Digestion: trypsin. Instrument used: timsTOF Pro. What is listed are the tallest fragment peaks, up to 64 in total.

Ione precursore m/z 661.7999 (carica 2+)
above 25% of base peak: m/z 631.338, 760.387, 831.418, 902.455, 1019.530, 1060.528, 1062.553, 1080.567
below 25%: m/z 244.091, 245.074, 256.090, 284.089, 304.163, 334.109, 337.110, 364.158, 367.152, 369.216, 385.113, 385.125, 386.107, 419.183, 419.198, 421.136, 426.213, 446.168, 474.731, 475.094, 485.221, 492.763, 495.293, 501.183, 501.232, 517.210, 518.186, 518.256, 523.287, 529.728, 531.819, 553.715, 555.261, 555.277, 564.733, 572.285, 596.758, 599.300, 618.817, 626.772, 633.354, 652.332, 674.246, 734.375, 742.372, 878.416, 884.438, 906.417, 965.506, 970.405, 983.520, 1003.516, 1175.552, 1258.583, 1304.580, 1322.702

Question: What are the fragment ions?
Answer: {"y7": 831.418, "y8": 902.455, "y6": 760.387, "y10": 1060.528, "y5": 631.338, "y9": 1003.516, "y4": 518.256, "y2": 304.163, "b4": 421.136, "y3": 419.183, "y6-18": 742.372, "b7-18": 674.246, "y8-18": 884.438, "y4-17": 501.232, "y11": 1175.552}

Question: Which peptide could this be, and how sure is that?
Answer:
1. M(ox)DGTAAELVDER, 99%